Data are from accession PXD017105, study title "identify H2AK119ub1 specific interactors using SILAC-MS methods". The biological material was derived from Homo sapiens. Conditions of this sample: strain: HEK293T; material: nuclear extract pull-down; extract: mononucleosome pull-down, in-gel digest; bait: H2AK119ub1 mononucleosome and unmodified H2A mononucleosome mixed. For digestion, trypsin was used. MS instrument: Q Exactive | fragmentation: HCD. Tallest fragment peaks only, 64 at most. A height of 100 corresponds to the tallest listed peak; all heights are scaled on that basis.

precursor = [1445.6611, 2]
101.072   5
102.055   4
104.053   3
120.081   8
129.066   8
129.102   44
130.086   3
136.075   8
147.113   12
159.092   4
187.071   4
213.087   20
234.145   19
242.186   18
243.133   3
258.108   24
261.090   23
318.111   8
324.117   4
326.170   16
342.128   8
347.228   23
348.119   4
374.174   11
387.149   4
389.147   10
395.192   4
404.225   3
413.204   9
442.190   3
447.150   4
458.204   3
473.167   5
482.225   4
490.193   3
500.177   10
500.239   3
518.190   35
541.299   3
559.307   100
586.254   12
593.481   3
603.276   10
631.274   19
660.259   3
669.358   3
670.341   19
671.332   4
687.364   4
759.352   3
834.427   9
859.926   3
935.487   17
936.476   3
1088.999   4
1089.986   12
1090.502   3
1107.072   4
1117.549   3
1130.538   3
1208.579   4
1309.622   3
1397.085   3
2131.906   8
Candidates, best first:
1. AGEMELKPFNGEDYTC[Carbamidomethyl]ITFQPDLSK	99%
PTMs: carbamidomethylation on C16
Chemical formula: C127H192N30O43S2
Calculated monoisotopic mass: 2889.3201 Da
Precursor mass error: -4.3 ppm
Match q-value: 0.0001
Residues whose order the peaks leave open: A1-G2, K7-N10, G11-Y14, C16-I17, P21-D22
Labelled peaks: 559.307 y5, 129.102 y1-H2O, 518.190 b5, 258.108 b3, 261.090 internal EM, 347.228 y3, 213.087 internal PD, 234.145 y2, 631.274 b6, 670.341 y6-NH3, 242.186 internal LK, 935.487 y8, 326.170 internal PDL, 147.113 y1, 374.174 internal MEL, 500.177 b5-H2O, 603.276 a6, 389.147 b4, 834.427 y7, 413.204 internal PDLS, 120.081 Imm-F, 129.066 b2, 136.075 Imm-Y, 318.111 internal GEM, 101.072 a2, 687.364 y6, 187.071 internal GE, 1208.579 y10, 102.055 Imm-E, 447.150 internal GEME, 490.193 a5, 1117.549 b10, 541.299 y5-H2O, 130.086 y1-NH3, 243.133 internal EL, 1309.622 y11, 669.358 y6-H2O, 1130.538 y19²⁺, 660.259 internal PFNGED, 104.053 Imm-M